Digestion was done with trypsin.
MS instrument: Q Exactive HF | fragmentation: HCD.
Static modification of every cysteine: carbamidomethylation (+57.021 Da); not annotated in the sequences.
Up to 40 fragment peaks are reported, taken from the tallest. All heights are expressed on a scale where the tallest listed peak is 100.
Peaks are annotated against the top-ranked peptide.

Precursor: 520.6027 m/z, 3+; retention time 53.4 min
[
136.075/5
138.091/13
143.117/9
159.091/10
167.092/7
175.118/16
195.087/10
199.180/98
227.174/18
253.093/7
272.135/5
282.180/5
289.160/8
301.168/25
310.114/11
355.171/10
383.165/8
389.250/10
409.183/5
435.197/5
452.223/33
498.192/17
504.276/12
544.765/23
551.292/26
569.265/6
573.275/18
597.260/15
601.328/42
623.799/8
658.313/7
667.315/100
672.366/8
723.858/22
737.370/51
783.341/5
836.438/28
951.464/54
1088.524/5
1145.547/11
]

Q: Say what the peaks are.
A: y1 +R = 175.118 | y2 +N = 289.160 | y3 +Y = 452.223 | y4 +V = 551.292 | y5 +W = 737.370 | y6 +V = 836.438 | y7 +D = 951.464 | y8 +H = 1088.524 | y8++ = 544.765 | y9 +G = 1145.547 | y9++ = 573.275 | y10++ +T = 623.799 | y11++ +S = 667.315 | y12++ +I = 723.858 | b2 +LI = 227.174 | y2-NH3 = 272.135 | y3-NH3 = 435.197 | y11-H2O++ = 658.313 | a2 = 199.180 | GH-CO internal = 167.092 | GH internal = 195.087 | HD internal = 253.093 | GHD internal = 310.114 | STGH internal = 383.165 | GHDV internal = 409.183 | imm. Y = 136.075 | imm. W = 159.091

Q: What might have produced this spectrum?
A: LISTGHDVWVYNR 0.99

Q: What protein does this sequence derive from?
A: Putative 2-hydroxy-3-oxopropionate reductase (garR, A0A060HIX3), residues 32 to 44.

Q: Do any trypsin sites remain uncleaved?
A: No.